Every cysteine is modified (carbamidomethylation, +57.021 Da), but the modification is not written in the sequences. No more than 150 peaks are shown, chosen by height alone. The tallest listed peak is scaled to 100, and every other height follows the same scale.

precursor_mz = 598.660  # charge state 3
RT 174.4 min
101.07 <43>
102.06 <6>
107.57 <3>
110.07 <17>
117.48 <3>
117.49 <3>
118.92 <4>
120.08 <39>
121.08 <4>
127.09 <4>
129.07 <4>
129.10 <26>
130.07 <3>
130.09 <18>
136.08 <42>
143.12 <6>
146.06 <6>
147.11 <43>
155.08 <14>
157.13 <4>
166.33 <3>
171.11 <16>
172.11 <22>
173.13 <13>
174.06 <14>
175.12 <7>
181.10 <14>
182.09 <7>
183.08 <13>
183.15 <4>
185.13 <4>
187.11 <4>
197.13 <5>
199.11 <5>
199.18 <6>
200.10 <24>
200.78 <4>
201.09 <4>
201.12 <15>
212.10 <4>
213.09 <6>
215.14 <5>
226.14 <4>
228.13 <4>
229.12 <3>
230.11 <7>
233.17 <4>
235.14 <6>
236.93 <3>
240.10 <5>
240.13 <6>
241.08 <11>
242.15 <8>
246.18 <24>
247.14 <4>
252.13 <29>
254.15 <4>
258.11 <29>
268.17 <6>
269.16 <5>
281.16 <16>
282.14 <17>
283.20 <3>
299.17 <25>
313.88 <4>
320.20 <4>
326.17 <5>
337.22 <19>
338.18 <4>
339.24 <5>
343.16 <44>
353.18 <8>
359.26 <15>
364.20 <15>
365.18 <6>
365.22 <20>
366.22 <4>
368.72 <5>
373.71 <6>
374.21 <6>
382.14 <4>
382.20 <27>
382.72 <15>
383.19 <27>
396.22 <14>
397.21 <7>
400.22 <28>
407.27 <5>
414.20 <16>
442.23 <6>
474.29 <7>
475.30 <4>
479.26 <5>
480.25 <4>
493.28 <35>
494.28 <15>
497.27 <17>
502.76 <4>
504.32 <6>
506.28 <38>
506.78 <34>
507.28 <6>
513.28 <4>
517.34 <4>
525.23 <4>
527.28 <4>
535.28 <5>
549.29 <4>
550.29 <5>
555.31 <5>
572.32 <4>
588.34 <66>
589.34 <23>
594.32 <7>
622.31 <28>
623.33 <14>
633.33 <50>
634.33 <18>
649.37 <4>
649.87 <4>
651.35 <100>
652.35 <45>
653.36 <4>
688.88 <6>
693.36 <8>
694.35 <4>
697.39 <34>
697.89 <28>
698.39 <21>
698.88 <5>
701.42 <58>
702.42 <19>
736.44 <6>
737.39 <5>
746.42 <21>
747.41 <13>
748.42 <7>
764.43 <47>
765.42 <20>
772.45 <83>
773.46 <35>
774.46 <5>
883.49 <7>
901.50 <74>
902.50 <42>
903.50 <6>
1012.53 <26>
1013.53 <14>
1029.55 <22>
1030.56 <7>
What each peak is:
| m/z | ion |
|---|---|
| 147.11 | y1 |
| 246.18 | y2 |
| 359.26 | y3 |
| 474.29 | y4 |
| 588.34 | y5 |
| 701.42 | y6 |
| 772.45 | y7 |
| 901.50 | y8 |
| 1029.55 | y9 |
| 697.39 | y13 2+ |
| 200.10 | b2 |
| 299.17 | b3 |
| 400.22 | b4 |
| 497.27 | b5 |
| 594.32 | b6 |
| 651.35 | b7 |
| 764.43 | b8 |
| 129.10 | y1-H2O |
| 130.09 | y1-NH3 |
| 883.49 | y8-H2O |
| 1012.53 | y9-NH3 |
| 506.28 | y9-H2O 2+ |
| 688.88 | y13-NH3 2+ |
| 182.09 | b2-H2O |
| 183.08 | b2-NH3 |
| 281.16 | b3-H2O |
| 282.14 | b3-NH3 |
| 382.20 | b4-H2O |
| 383.19 | b4-NH3 |
| 479.26 | b5-H2O |
| 480.25 | b5-NH3 |
| 633.33 | b7-H2O |
| 746.42 | b8-H2O |
| 747.41 | b8-NH3 |
| 101.07 | a1 |
| 172.11 | a2 |
| 127.09 | PG-CO internal |
| 143.12 | AV-CO internal |
| 155.08 | PG internal |
| 157.13 | AI-CO internal |
| 171.11 | AV internal |
| 173.13 | VT-CO internal |
| 181.10 | TP-H2O internal |
| 185.13 | AI internal |
| 199.11 | TP internal |
| 201.09 | EA internal |
| 201.12 | VT internal |
| 228.13 | IN internal |
| 229.12 | DL internal |
| 230.11 | QE-CO internal |
| 240.10 | QE-H2O internal |
| 242.15 | LQ internal |
| 252.13 | PPG internal |
| 258.11 | QE internal |
| 268.17 | PGL internal |
| 343.16 | IND internal |
| 353.18 | TPPG internal |
| 365.22 | PPGL internal |
| 396.22 | PGLQ internal |
| 414.20 | AIND internal |
| 442.23 | LQEA internal |
| 493.28 | PPGLQ internal |
| 622.31 | PPGLQE internal |
| 102.06 | E immonium |
| 366.22 | PPGL internal M+1 |
| 475.30 | y4 M+1 |
| 494.28 | PPGLQ internal M+1 |
| 506.78 | y9-H2O 2+ M+1 |
| 507.28 | y9-H2O 2+ M+2 |
| 589.34 | y5 M+1 |
| 652.35 | b7 M+1 |
| 653.36 | b7 M+2 |
| 697.89 | y13 2+ M+1 |
| 698.39 | y13 2+ M+2 |
| 698.88 | y13 2+ M+3 |
| 702.42 | y6 M+1 |
| 773.46 | y7 M+1 |
| 774.46 | y7 M+2 |
| 902.50 | y8 M+1 |
| 903.50 | y8 M+2 |
| 1013.53 | y9-NH3 M+1 |
| 1030.56 | y9 M+1 |
Top hit: QAVTPPGLQEAINDLVK selected as M+1
Posterior probability: 85%
Chemical formula: C79H133N21O26 | Theoretical neutral mass: 1791.9731 Da | Intensity explained: 78% | Cleavages seen: 15 of 16 | From protein: Phosphoacetylglucosamine mutase (PGM3, O95394) | Species: Homo sapiens | Observed mass: 1792.958 Da (M+1 peak) | Stretches of unproven order: Q1-A2

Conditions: Species of origin: Homo sapiens. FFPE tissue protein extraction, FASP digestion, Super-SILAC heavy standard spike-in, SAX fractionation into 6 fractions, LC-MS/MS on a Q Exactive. Recorded for this sample: material: prostate tissue, FFPE radical prostatectomy; method: Super-SILAC spike-in standard, Q Exactive; extract: whole cell protein extract, FASP digest, SAX fractionation. Protein cleavage by trypsin. The spectra were recorded with HCD fragmentation.